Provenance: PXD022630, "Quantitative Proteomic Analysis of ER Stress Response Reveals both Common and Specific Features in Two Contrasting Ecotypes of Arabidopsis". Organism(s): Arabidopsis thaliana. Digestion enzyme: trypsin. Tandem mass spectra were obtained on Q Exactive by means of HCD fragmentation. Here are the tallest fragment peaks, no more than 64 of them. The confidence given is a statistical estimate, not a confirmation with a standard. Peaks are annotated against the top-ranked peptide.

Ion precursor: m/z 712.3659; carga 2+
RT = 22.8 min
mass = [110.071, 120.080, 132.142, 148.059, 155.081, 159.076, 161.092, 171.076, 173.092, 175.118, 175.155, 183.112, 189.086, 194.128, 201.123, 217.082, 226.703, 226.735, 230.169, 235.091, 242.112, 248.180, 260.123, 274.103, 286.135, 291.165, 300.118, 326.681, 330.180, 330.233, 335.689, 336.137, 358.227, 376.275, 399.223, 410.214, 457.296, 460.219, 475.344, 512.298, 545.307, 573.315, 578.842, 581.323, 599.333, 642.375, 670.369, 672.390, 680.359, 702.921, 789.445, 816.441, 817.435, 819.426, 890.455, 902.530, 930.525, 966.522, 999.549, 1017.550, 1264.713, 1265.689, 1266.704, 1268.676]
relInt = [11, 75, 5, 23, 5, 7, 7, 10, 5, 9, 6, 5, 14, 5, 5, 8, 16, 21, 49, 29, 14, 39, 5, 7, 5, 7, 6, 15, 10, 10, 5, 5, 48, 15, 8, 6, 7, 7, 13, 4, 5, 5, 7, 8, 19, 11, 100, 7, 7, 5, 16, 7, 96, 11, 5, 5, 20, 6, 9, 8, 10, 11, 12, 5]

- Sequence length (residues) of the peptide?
  Its length is 12 residues.

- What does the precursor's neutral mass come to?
  Using (m/z − 1.00728) × 2, the mass is 1422.717 Da.

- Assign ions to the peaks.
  {"y1 +E": 148.06, "y2 +S": 235.09, "y3 +T": 336.14, "b1 +[TMT6plex]-Q": 358.23, "b3 +PG": 512.30, "b4 +S": 599.33, "b5 +A": 670.37, "b6 +F": 817.44, "b7 +I": 930.53, "b8 +S": 1017.55, "y2-18": 217.08, "b4-18": 581.32, "b8-18": 999.55, "a1": 330.23, "a5": 642.38, "a6": 789.45, "a7": 902.53, "int. PG": 155.08, "int. SA": 159.08, "int. TS-28": 161.09, "int. TS-18": 171.08, "int. AT": 173.09, "int. IS-18": 183.11, "int. TS": 189.09, "int. IS": 201.12, "int. PGS": 242.11, "int. SAT": 260.12, "int. PGSAF": 460.22, "immonium F": 120.08, "tag ion": 230.17}

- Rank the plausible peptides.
  [TMT6plex]-QPGSAFISATSE
Reliability: 99%
Probable second peptide in the scan: [TMT6plex]-TQNVM[Oxidation]AC[Carbamidomethyl]QAVSNIVK[TMT6plex], charge 3, m/z 713.05; its peaks: y1 376.28, y2 475.34, b3 573.32, b4 672.39, b5 819.43, b6 890.46